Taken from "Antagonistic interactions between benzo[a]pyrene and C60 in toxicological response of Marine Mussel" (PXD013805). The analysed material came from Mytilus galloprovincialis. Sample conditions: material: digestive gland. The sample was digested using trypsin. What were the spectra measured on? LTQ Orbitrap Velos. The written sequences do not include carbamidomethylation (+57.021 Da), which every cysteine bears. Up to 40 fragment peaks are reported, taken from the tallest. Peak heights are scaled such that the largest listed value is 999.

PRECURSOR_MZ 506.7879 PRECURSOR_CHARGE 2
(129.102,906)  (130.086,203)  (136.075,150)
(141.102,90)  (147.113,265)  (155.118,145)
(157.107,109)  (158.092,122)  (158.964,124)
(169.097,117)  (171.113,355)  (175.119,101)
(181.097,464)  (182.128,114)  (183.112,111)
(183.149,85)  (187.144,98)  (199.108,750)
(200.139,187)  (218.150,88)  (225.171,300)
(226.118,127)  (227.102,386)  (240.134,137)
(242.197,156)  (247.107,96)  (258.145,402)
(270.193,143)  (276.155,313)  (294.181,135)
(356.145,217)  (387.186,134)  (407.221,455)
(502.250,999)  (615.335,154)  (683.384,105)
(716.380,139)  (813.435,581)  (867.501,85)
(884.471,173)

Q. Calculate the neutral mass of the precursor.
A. Result 1011.561 Da; calc: (m/z − 1.00728) × 2.

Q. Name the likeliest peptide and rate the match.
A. KAPTIPEEK
Estimated probability: 99%

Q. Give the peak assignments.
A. y1-H2O = 129.102; y1-NH3 = 130.086; internal AP-CO = 141.102; y1 = 147.113; internal AP = 169.097; internal PT-CO = 171.113; internal PT-H2O = 181.097; b2-H2O = 182.128; b2-NH3 = 183.112; internal PT = 199.108; b2 = 200.139; internal PE = 227.102; y2-H2O = 258.145; y2 = 276.155; internal PEE = 356.145; y3-H2O = 387.186; y7++ = 407.221; y4 = 502.250; y5 = 615.335; y6 = 716.380; y7 = 813.435; y8 = 884.471

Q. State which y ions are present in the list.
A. y1, y2, y4, y5, y6, y7 and y8.

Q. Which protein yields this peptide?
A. Dolichyl-diphosphooligosaccharide--protein glycosyltransferase subunit 2 (MGAL_10B046486, A0A8B6DX16), residues 220 to 228.